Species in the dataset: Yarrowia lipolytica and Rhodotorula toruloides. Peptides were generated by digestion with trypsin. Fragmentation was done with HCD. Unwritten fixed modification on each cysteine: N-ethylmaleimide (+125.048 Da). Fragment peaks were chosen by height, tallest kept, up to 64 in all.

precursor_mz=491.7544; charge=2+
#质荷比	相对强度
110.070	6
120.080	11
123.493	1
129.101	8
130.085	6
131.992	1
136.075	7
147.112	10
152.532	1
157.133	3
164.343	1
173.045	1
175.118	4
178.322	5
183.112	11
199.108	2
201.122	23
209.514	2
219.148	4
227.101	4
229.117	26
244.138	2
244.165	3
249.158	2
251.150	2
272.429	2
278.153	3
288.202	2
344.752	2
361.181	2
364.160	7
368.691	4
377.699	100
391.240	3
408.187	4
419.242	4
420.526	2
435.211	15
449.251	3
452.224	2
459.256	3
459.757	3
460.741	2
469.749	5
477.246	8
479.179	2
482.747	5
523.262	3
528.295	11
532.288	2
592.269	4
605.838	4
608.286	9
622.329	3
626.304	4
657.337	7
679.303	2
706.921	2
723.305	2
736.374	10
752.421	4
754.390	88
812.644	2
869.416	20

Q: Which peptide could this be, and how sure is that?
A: IDPEHLMK (99%)

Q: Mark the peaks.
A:
y1	147.112
y2	278.153
y3	391.240
y4	528.295
y5	657.337
y6	754.390
y6++	377.699
y7	869.416
y7++	435.211
b2	229.117
b5	592.269
y1-H2O	129.101
y1-NH3	130.085
y6-H2O	736.374
y6-H2O++	368.691
a2	201.122
p-H2O++	482.747
int(PE-CO)	199.108
int(PE)	227.101
int(HL)	251.150
int(PEH)	364.160
int(PEHL)	477.246
int(PEHLM)	608.286
Imm-H	110.070

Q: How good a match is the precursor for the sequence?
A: -1.1 ppm, based on a calculated m/z of 491.7550.

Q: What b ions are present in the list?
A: b2 and b5.